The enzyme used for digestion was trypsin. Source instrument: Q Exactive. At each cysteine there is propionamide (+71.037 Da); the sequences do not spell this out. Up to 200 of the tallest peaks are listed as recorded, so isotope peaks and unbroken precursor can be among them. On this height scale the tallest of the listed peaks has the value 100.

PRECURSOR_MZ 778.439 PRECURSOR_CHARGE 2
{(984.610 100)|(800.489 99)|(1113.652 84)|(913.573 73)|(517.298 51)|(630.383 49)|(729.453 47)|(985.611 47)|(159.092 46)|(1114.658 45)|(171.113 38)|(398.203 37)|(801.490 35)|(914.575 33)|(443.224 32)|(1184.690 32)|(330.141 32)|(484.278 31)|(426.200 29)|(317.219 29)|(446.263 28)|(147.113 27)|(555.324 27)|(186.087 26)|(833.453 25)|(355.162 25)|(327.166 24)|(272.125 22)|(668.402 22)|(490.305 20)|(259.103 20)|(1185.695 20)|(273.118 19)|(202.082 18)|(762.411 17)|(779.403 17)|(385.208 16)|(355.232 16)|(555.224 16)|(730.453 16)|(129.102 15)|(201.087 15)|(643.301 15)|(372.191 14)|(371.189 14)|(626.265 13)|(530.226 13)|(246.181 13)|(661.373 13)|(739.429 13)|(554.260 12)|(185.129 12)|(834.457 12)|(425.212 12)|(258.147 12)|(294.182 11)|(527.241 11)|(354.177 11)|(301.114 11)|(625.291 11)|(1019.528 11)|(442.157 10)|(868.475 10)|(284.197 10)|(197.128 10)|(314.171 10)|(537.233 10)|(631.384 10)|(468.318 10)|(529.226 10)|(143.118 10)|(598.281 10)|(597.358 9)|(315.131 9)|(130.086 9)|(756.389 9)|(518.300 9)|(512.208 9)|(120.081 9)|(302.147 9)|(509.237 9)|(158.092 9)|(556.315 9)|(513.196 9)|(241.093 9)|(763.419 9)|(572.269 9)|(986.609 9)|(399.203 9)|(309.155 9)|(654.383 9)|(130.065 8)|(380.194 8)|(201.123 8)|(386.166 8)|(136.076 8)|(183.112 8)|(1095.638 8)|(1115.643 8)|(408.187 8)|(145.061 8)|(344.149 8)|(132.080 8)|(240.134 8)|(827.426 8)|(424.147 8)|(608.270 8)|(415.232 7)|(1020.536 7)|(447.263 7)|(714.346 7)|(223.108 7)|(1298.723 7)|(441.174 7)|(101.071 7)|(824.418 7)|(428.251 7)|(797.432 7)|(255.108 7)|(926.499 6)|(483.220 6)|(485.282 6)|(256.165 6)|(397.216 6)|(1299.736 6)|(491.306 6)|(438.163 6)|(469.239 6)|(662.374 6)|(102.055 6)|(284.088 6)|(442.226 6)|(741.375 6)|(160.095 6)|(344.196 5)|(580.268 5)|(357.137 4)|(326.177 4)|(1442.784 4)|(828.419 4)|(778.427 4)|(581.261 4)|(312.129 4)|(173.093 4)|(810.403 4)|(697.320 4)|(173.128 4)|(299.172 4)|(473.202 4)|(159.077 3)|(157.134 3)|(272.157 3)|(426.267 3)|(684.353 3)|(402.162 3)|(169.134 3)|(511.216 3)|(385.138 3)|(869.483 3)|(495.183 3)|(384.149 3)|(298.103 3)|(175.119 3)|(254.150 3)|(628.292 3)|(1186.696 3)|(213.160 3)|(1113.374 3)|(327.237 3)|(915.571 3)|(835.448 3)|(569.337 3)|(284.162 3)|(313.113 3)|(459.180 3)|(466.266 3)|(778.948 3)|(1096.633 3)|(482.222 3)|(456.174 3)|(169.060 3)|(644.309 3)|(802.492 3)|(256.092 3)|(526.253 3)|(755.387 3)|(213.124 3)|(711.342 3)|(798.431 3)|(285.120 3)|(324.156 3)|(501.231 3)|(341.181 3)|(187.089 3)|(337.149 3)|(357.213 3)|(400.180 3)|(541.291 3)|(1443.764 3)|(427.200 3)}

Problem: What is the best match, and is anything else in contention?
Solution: LGSNAEALAVIAEAVK
Certainty: confident

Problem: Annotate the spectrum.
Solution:
- y1, 147.113
- y2, 246.181
- y3, 317.219
- y4, 446.263
- y5, 517.298
- y6, 630.383
- y7, 729.453
- y8, 800.489
- y9, 913.573
- y10, 984.610
- y11, 1113.652
- y12, 1184.690
- y13, 1298.723
- y15, 1442.784
- b2, 171.113
- b3, 258.147
- b4, 372.191
- b5, 443.224
- b6, 572.269
- b7, 643.301
- b8, 756.389
- b9, 827.426
- b10, 926.499
- y1-H2O, 129.102
- y1-NH3, 130.086
- y4-H2O, 428.251
- y11-H2O, 1095.638
- b3-H2O, 240.134
- b4-H2O, 354.177
- b4-NH3, 355.162
- b5-H2O, 425.212
- b5-NH3, 426.200
- b6-H2O, 554.260
- b7-H2O, 625.291
- b9-NH3, 810.403
- a2, 143.118
- a4, 344.196
- a5, 415.232
- internal GS, 145.061
- internal AL-CO, 157.134
- internal NA-CO, 158.092
- internal AE-CO, 173.093
- internal AL, 185.129
- internal NA, 186.087
- internal AE, 201.087
- internal SN, 202.082
- internal VI, 213.160
- internal GSN-H2O, 241.093
- internal SNA-H2O, 255.108
- internal ALA, 256.165
- internal GSN, 259.103
- internal AEA, 272.125
- internal SNA, 273.118
- internal LAV, 284.197
- internal EAL, 314.171
- internal NAE, 315.131
- internal GSNA, 330.141
- internal ALAV, 355.232
- internal AEAL, 385.208
- internal NAEA, 386.166
- internal SNAE, 402.162
- E immonium, 102.055
- internal NA M+1, 187.089
- b5-NH3 M+1, 427.200
- y4 M+1, 447.263
- y5 M+1, 518.300
- y6 M+1, 631.384
- b7 M+1, 644.309
- y7 M+1, 730.453
- y8 M+1, 801.490
- y8 M+2, 802.492
- y9 M+1, 914.575
- y9 M+2, 915.571
- y10 M+1, 985.611
- y10 M+2, 986.609
- y11-H2O M+1, 1096.633
- y11 M+1, 1114.658
- y12 M+1, 1185.695
- y12 M+2, 1186.696
- y13 M+1, 1299.736

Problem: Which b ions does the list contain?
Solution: b2, b3, b4, b5, b6, b7, b8, b9 and b10.

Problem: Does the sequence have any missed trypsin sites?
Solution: There are none.

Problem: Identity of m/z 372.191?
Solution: m/z 372.191 is assigned as b4, that is, the first 4 residues (LGSN), charge 1+.